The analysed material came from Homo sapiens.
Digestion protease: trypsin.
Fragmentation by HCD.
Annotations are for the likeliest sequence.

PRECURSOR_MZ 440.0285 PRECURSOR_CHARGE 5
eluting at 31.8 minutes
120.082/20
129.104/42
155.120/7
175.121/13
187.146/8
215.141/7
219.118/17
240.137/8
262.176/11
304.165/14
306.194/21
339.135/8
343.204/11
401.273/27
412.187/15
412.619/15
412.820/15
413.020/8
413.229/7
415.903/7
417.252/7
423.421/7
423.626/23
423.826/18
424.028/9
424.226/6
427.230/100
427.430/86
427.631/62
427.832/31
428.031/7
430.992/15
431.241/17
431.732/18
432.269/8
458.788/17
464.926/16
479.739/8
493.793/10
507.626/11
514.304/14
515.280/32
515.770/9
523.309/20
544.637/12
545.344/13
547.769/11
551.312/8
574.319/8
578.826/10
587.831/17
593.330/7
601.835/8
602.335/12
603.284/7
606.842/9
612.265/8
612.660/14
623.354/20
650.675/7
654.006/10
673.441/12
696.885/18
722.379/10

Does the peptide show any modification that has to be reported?
Yes, list oxidation on M1.

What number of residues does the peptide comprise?
The peptide has 18 residues.

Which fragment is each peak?
120.082 [imm(F)] | 175.121 [y(1)] | 219.118 [a(2)] | 304.165 [y(2)] | 306.194 [y(7)^3] | 401.273 [y(6)^2] | 412.187 [b(4)-64] | 415.903 [y(10)^3] | 427.230 [precursor-64^5] | 427.430 [precursor-64^5 iso1] | 427.631 [precursor-64^5 iso2] | 427.832 [precursor-64^5 iso3] | 458.788 [y(7)^2] | 464.926 [y(11)^3] | 507.626 [y(12)^3] | 514.304 [y(8)-18^2] | 523.309 [y(8)^2] | 545.344 [y(4)] | 574.319 [y(14)^3] | 578.826 [y(9)-18^2] | 587.831 [y(9)^2] | 612.265 [b(6)-64] | 612.660 [y(15)^3] | 623.354 [y(10)^2] | 650.675 [y(16)^3] | 673.441 [y(5)] | 696.885 [y(11)^2]

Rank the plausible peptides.
M(+15.99)VNDAEKFAEEDKKLKER (secure, 99%)

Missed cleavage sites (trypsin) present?
4, on the C-terminal side of K7, K13, K14 and K16.

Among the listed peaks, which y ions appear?
y1, y2, y4, y5, y6, y7, y8, y9, y10, y11, y12, y14, y15 and y16.

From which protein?
Endoplasmic reticulum chaperone BiP (HSPA5, P11021), residues 541 to 558.

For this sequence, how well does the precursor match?
The mass error is +7.7 ppm, as the calculated m/z is 440.0251.